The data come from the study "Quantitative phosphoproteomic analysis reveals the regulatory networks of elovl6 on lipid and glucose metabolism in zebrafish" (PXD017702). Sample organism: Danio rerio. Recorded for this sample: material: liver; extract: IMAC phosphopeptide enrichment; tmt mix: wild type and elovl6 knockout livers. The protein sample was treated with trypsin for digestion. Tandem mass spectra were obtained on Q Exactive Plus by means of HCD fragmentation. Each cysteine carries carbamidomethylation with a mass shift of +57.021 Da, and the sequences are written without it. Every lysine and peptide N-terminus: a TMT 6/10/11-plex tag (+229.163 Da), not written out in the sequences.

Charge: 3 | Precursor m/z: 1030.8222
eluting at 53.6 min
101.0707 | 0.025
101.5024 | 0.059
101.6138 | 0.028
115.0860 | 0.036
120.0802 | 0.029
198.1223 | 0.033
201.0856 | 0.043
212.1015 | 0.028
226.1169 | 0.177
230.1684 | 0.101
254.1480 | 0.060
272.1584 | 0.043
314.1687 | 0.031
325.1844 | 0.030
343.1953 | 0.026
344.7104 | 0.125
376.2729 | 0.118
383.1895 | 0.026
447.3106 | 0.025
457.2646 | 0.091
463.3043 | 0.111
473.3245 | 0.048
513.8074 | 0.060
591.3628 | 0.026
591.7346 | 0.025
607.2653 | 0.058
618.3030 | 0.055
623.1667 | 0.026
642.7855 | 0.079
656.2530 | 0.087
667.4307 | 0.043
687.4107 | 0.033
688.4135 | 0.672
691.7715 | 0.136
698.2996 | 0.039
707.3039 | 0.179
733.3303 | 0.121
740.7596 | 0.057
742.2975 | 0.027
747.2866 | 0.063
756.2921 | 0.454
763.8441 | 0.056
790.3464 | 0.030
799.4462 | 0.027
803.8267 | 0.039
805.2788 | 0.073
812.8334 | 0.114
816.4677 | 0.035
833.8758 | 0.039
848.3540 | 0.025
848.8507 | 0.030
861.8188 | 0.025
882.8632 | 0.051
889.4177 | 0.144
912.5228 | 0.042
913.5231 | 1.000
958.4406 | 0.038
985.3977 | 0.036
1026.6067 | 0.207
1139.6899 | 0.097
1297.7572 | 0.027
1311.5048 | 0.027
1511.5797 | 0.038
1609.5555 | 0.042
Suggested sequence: DSWDGVS[Phospho]GS[Phospho]EAELASAILPQPQSK
Match probability: 99%
Chemical formula: C122[13C]8H208N30[15N]2O50P2
Mass error: +1.5 ppm
Intensity explained: 63%
Precursor neutral mass: 3089.445 Da
Order not shown by the fragments: D1-W3, S7-E12, L13-A14, S15-A16
Interpreted peaks:
101.0707 | 0.025 Q immonium
101.5024 | 0.059 unassigned
101.6138 | 0.028 unassigned
115.0860 | 0.036 unassigned
120.0802 | 0.029 unassigned
198.1223 | 0.033 internal-PQ-CO
201.0856 | 0.043 internal-EA
212.1015 | 0.028 unassigned
226.1169 | 0.177 internal-PQ
230.1684 | 0.101 tag ion
254.1480 | 0.060 internal-LAS-H2O
272.1584 | 0.043 internal-LAS
314.1687 | 0.031 internal-AEL
325.1844 | 0.030 unassigned
343.1953 | 0.026 internal-LASA
344.7104 | 0.125 y4++
376.2729 | 0.118 y1
383.1895 | 0.026 unassigned
447.3106 | 0.025 unassigned
457.2646 | 0.091 y6++
463.3043 | 0.111 y2
473.3245 | 0.048 unassigned
513.8074 | 0.060 y7++
591.3628 | 0.026 y3
591.7346 | 0.025 unassigned
607.2653 | 0.058 unassigned
618.3030 | 0.055 b3
623.1667 | 0.026 unassigned
642.7855 | 0.079 unassigned
656.2530 | 0.087 unassigned
667.4307 | 0.043 unassigned
687.4107 | 0.033 unassigned
688.4135 | 0.672 y4
691.7715 | 0.136 unassigned
698.2996 | 0.039 unassigned
707.3039 | 0.179 unassigned
733.3303 | 0.121 b4
740.7596 | 0.057 unassigned
742.2975 | 0.027 unassigned
747.2866 | 0.063 unassigned
756.2921 | 0.454 unassigned
763.8441 | 0.056 unassigned
790.3464 | 0.030 b5
799.4462 | 0.027 y5-NH3
803.8267 | 0.039 unassigned
805.2788 | 0.073 unassigned
812.8334 | 0.114 unassigned
816.4677 | 0.035 y5
833.8758 | 0.039 unassigned
848.3540 | 0.025 unassigned
848.8507 | 0.030 unassigned
861.8188 | 0.025 unassigned
882.8632 | 0.051 unassigned
889.4177 | 0.144 b6
912.5228 | 0.042 unassigned
913.5231 | 1.000 y6
958.4406 | 0.038 b7-H3PO4
985.3977 | 0.036 unassigned
1026.6067 | 0.207 y7
1139.6899 | 0.097 y8
1297.7572 | 0.027 y10
1311.5048 | 0.027 b10-H3PO4
1511.5797 | 0.038 b12-H3PO4
1609.5555 | 0.042 b12